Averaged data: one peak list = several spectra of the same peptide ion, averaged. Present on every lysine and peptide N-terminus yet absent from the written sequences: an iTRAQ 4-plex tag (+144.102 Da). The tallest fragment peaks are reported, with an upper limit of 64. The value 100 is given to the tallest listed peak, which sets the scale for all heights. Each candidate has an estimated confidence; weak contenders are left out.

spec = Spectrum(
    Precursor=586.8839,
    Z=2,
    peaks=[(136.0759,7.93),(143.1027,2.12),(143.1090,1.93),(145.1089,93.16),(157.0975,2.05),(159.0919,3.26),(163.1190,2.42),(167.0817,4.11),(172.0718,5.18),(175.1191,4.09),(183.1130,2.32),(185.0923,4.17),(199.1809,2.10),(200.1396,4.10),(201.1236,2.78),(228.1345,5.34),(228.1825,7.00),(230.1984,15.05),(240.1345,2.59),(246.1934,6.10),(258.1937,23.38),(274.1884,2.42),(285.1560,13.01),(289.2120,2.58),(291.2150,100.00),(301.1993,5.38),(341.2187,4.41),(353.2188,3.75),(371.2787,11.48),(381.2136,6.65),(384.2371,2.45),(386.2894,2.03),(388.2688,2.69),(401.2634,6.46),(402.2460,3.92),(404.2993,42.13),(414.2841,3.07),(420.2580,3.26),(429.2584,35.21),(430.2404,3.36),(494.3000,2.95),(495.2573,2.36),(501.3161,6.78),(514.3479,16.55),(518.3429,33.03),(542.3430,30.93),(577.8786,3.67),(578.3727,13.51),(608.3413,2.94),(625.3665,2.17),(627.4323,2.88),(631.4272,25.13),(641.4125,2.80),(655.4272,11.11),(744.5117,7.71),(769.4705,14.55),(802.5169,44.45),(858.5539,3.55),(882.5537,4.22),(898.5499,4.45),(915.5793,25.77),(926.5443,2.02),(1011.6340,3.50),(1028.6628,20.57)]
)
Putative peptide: IGNLLNIK, probability 99%
Mods: only the fixed ones | Formula: C48[13C]6H97N13[15N]2O13 | Bonds covered: 7 of 7 | Stretches of unproven order: none
Fragment ions: {"291.2150": "y(1)", "145.1089": "intact tag", "404.2993": "y(2)", "429.2584": "b(3)", "518.3429": "y(3)", "542.3430": "b(4)", "915.5793": "y(7)", "631.4272": "y(4)", "258.1937": "b(1)", "514.3479": "a(4)", "230.1984": "a(1)", "769.4705": "b(6)", "578.3727": "prec-NH3^2", "285.1560": "int(GNL)", "655.4272": "b(5)", "744.5117": "y(5)", "501.3161": "y(3)-NH3", "401.2634": "a(3)", "228.1345": "int(NL)", "172.0718": "int(GN)", "898.5499": "y(7)-NH3", "341.2187": "int(NLL)", "882.5537": "b(7)", "200.1396": "int(NL-CO)", "577.8786": "prec-H2O^2", "858.5539": "y(6)", "627.4323": "a(5)", "274.1884": "y(1)-NH3", "386.2894": "y(2)-H2O"}

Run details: The sample analysed here came from Plasmodium falciparum. Fragmentation was carried out by HCD.